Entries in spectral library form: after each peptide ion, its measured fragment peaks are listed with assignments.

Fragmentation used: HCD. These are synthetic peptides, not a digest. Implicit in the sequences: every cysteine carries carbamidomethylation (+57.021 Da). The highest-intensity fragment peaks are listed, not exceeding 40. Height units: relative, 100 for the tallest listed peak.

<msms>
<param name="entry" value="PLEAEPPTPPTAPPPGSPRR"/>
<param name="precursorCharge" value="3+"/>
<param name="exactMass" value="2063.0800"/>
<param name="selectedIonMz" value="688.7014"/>
<masses>762.919 927.480 183.149 863.468 944.481 615.340 862.960 540.267 340.187 211.144 754.408 411.224 508.948 432.247 984.024 714.393 827.439 512.272 175.119 918.978 472.744 129.102 582.267 443.299 746.376 541.347 918.471 753.914 818.434 1122.602 895.468 879.458 606.832 684.866 296.160 662.346 835.425 383.717 766.431 843.508</masses>
<heights>100 26 22 18 17 14 14 14 13 13 11 10 10 10 9 8 7 6 5 5 5 5 5 4 4 4 4 4 4 4 4 3 3 3 3 3 3 3 3 3</heights>
<ion>"y15^2" "y18^2" "a2" "y17^2+i" "" "y12^2" "y17^2" "b5" "b3" "b2" "y15-17^2" "b4" "" "y8^2" "y19^2" "y14^2" "y16^2" "a5" "y1" "y18-18^2+i" "" "" "" "" "" "" "y18-18^2" "y15-18^2" "y16-18^2" "" "" "" "y12-17^2" "" "internal PPT" "" "b8" "y7^2" "y7" ""</ion>
</msms>
Reliability: very strong, 99%